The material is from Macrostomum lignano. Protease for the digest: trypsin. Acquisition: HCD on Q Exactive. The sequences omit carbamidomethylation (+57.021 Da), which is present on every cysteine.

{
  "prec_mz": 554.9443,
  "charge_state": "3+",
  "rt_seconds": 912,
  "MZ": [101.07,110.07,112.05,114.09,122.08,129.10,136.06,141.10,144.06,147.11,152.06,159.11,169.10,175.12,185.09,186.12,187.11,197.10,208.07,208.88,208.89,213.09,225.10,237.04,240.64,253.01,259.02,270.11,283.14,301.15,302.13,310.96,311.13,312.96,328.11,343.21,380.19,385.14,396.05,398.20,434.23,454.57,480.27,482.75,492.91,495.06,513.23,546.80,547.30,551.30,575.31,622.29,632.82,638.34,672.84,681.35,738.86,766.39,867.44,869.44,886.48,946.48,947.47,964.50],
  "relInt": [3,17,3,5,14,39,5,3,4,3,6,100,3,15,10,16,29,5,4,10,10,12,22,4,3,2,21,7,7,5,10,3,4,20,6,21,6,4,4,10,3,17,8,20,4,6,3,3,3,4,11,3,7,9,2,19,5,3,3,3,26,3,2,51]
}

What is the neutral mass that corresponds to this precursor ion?
1661.811 Da, the result of (m/z minus 1.00728) times 3.

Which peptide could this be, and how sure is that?
SVDPDGKPTQSAHPAR
Confidence in the match: 0.99
Not ruled out: none

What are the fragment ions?
175.12 y1, 343.21 y3, 480.27 y4, 240.64 y4++, 551.30 y5, 638.34 y6, 766.39 y7, 867.44 y8, 434.23 y8++, 964.50 y9, 482.75 y9++, 546.80 y10++, 575.31 y11++, 632.82 y12++, 681.35 y13++, 454.57 y13+++, 738.86 y14++, 492.91 y14+++, 187.11 b2, 302.13 b3, 946.48 y9-H2O, 947.47 y9-NH3, 672.84 y13-NH3++, 169.10 b2-H2O, 159.11 a2, 185.09 int DP-CO, 186.12 int GK, 213.09 int DP, 270.11 int PDG, 301.15 int DGK, 328.11 int DPD, 385.14 int DPDG, 398.20 int PDGK, 622.29 int PTQSAH, 101.07 imm Q, 110.07 imm H, 547.30 y10++ isotope